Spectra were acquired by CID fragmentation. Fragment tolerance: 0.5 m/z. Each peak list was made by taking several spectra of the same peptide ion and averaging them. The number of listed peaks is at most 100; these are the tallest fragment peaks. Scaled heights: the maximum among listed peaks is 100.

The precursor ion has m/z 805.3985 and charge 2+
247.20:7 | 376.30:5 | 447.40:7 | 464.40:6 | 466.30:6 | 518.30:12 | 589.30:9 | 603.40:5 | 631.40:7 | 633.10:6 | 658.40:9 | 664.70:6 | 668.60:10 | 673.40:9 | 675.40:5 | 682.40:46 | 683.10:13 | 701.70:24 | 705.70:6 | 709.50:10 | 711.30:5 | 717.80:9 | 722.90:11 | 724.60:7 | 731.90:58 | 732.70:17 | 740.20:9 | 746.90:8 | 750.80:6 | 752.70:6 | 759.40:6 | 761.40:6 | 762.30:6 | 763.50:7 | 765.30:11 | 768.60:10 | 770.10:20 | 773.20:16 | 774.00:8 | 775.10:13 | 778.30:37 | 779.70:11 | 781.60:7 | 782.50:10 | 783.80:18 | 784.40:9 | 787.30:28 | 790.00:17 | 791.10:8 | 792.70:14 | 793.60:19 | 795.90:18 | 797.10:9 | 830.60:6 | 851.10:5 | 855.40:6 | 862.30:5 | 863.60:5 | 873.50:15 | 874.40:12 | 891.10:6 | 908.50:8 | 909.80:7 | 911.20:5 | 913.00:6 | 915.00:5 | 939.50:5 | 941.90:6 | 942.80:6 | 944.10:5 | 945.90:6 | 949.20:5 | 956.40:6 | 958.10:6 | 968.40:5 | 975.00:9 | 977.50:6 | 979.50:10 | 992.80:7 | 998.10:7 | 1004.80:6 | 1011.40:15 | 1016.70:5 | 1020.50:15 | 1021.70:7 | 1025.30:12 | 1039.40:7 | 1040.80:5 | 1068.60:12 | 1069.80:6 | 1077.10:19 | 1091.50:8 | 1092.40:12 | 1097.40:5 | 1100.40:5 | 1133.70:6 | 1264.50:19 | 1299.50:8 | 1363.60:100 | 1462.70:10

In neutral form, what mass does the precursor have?
The expression (m/z − 1.00728) × 2 evaluates to 1608.782 Da.

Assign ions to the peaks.
247.20: y(2) +VE; 761.40: y(6); 908.50: y(7) +F; 979.50: y(8) +A; 1092.40: y(9) +L; 770.10: y(13)^2+; 518.30: b(5); 631.40: b(6) +L; 1264.50: b(11); 1363.60: b(12) +V; 682.40: b(12)^2+; 1462.70: b(13) +V; 731.90: b(13)^2+; 968.40: b(9)-H2O

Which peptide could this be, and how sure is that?
AFGELLAFHDYVVE
How sure: high

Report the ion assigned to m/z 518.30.
Assignment for m/z 518.30: b(5), i.e. the first 5 residues (AFGEL), charge 1+.